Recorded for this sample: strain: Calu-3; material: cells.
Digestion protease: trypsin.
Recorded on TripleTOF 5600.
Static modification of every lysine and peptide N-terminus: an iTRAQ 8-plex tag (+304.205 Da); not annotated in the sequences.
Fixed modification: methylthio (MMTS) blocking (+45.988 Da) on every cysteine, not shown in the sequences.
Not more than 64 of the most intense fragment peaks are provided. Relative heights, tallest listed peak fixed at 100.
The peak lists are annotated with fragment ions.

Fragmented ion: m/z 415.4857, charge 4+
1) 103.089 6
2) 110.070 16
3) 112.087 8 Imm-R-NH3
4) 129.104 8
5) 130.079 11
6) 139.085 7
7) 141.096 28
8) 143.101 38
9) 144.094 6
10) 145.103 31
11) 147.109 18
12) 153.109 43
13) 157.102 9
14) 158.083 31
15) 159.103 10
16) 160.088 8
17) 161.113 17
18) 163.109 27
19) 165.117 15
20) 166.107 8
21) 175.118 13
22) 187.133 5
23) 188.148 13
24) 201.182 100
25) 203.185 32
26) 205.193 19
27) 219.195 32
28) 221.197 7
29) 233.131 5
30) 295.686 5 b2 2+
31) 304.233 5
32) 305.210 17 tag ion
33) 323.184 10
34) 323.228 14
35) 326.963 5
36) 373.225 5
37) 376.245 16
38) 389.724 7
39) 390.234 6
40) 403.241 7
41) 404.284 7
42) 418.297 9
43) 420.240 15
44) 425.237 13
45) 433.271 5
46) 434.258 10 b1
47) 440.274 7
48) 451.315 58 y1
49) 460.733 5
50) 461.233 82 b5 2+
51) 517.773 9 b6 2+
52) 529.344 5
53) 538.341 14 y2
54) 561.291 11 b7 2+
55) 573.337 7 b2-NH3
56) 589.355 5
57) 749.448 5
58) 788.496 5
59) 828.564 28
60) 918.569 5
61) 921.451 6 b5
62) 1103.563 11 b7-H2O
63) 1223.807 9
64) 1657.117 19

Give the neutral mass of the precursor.
Mass (neutral) 1657.914 Da, computed as (m/z − 1.00728) × 4.

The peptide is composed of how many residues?
Peptide length = 9 residues.

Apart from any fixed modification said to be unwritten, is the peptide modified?
None to report.

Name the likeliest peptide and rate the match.
ERESDLSSK - near certain, 99%